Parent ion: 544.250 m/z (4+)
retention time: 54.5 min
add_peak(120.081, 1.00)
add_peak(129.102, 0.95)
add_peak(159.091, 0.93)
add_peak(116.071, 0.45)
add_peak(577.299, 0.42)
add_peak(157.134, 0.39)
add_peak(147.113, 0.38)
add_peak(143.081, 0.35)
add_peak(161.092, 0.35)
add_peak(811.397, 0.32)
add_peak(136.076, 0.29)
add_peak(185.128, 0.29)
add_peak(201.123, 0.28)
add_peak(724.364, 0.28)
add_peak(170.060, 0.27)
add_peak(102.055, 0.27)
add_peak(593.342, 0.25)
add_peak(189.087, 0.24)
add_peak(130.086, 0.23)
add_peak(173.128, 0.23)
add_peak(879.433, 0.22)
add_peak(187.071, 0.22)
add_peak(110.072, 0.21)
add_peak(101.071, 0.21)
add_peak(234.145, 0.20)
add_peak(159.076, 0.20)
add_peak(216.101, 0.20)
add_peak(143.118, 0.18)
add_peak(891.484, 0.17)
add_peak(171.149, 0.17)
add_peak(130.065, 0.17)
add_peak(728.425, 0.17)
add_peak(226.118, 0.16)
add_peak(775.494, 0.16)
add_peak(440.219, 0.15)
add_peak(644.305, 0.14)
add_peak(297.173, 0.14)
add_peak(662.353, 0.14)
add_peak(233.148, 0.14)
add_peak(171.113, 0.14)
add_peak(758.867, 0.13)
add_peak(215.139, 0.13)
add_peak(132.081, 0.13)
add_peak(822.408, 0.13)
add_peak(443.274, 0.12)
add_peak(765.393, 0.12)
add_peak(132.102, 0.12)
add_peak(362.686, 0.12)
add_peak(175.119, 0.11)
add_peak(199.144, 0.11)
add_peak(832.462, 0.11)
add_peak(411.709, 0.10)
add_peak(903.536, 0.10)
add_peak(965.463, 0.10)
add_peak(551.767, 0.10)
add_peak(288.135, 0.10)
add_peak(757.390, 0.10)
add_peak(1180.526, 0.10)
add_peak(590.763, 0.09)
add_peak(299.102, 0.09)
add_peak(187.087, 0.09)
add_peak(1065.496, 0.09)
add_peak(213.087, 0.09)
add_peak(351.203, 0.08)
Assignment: STWETNKFN[Deamidated]GEGGGDGGGFKK (prob. 90%)
Calculated mass: 2172.9712 Da
Source protein: Nopp140, isoform E (Nopp140, M9PFZ1)
Location: 662-682
Observed mass: 2172.971 Da
Fragment ions: Imm-F at 120.081; y1-H2O at 129.102; Imm-W at 159.091; y1 at 147.113; a2 at 161.092; Imm-E at 102.055; y6 at 593.342; b2 at 189.087; y1-NH3 at 130.086; y10 at 879.433; y10^2 at 440.219; y6^2 at 297.173; y9 at 822.408; y8 at 765.393; y9^2 at 411.709; y13 at 1180.526; y13^2 at 590.763; y12 at 1065.496

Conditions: The sample analysed here came from Drosophila melanogaster. Protease used: trypsin. Fragmentation was carried out by HCD, with Q Exactive as the instrument.